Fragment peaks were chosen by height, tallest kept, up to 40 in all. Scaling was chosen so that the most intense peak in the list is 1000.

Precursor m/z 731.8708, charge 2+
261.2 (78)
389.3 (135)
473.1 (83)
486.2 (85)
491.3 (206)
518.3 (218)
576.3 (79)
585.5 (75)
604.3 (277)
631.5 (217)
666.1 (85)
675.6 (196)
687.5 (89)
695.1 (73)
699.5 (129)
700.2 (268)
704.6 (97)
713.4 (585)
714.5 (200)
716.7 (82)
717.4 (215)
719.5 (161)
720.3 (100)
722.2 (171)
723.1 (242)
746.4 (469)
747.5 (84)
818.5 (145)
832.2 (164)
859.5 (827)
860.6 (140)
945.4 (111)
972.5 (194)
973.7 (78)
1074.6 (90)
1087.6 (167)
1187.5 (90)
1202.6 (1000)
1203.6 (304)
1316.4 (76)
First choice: IM[+15.9949]DDIIDLELEK 99%
Formula: C63H107N13O24S | Mass error: -0.1 ppm | Share of listed intensity explained: 67% | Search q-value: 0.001 | Order not shown by the fragments: E11-K12
Annotated peaks:
261.2 (78) = b2
389.3 (135) = y3
473.1 (83) = b4-H2O
486.2 (85) = unassigned
491.3 (206) = b4
518.3 (218) = y4
576.3 (79) = a5
585.5 (75) = unassigned
604.3 (277) = b5
631.5 (217) = y5
666.1 (85) = unassigned
675.6 (196) = y11++
687.5 (89) = unassigned
695.1 (73) = unassigned
699.5 (129) = unassigned
700.2 (268) = unassigned
704.6 (97) = unassigned
713.4 (585) = unassigned
714.5 (200) = unassigned
716.7 (82) = unassigned
717.4 (215) = b6
719.5 (161) = unassigned
720.3 (100) = unassigned
722.2 (171) = unassigned
723.1 (242) = precursor-H2O++
746.4 (469) = y6
747.5 (84) = y6 13C
818.5 (145) = unassigned
832.2 (164) = unassigned
859.5 (827) = y7
860.6 (140) = y7 13C
945.4 (111) = b8
972.5 (194) = y8
973.7 (78) = unassigned
1074.6 (90) = b9
1087.6 (167) = y9
1187.5 (90) = b10
1202.6 (1000) = y10
1203.6 (304) = y10 13C
1316.4 (76) = unassigned

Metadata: The origin of the sample is Bacteroides thetaiotaomicron. Proteins were digested with trypsin. Which instrument? LTQ Orbitrap Classic. Fragments were measured at unit resolution, so match them within 0.5 m/z.